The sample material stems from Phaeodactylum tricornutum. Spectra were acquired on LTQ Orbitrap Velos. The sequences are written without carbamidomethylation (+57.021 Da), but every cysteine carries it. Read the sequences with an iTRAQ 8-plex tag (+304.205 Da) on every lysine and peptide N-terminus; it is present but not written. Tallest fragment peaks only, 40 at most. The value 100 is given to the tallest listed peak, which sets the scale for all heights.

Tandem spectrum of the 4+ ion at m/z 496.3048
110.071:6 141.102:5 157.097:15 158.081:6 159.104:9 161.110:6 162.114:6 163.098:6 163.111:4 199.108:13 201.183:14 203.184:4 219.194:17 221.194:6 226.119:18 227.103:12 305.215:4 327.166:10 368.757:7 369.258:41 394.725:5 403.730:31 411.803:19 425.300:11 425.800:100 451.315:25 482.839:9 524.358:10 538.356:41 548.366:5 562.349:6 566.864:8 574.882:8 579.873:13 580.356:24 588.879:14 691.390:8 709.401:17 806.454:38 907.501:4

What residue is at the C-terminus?
Lysine, written K.

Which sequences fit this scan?
KLPQTPEEK (99%)

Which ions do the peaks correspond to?
y1 at 451.32, y2 at 580.36, y3 at 709.40, y4 at 806.45, y4²⁺ at 403.73, y5 at 907.50, b1²⁺ at 369.26, b2²⁺ at 425.80, b4²⁺ at 538.36, b5²⁺ at 588.88, y2-H2O at 562.35, y3-H2O at 691.39, y4-H2O²⁺ at 394.73, b5-H2O²⁺ at 579.87, TP internal at 199.11, PQ internal at 226.12, PE internal at 227.10, PQT internal at 327.17, cleaved tag at 305.22